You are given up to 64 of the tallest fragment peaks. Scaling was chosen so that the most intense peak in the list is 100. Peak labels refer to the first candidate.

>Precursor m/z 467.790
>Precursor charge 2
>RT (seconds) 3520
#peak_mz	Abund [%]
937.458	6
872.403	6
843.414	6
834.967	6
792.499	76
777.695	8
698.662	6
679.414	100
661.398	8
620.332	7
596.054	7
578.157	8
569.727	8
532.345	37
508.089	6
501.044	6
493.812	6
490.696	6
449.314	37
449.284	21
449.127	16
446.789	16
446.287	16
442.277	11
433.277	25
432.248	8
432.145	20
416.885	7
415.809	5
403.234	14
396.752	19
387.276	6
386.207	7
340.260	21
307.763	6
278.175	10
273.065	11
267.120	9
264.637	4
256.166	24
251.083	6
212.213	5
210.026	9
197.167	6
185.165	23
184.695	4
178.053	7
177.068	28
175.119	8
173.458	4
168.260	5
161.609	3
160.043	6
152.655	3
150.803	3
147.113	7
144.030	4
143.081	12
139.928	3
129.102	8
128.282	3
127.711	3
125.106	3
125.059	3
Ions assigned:
y1-H2O+: 129.10
b1+: 143.08
y1+: 147.11
b2+: 256.17
y7++: 396.75
b3+: 403.23
y4+: 433.28
y5+: 532.35
y6-H2O+: 661.40
y6+: 679.41
y7+: 792.50
Best candidate: [Carbamyl]-VLFVGTKK (confidence 0.85)
Mods: carbamylation on the N-terminus | Formula: C44H75N11O11 | Monoisotopic mass: 933.5648 Da | Matched intensity: 42% | Bonds covered: 5 of 7 | Protein: Small ribosomal subunit protein uS2 (rpsB, Q3ZZC1) | Protein positions: 67-74 | Organism: Dehalococcoides mccartyi | Measured neutral mass: 933.565 Da

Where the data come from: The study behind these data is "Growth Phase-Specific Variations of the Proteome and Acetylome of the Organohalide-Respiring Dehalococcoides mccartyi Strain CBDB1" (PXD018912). Species: Dehalococcoides mccartyi CBDB1. Experimental condition: strain: CBDB1; material: cells; medium: carbonate-buffered synthetic medium with acetate, hydrogen and 1,2,3-trichlorobenzene. Protease used: trypsin.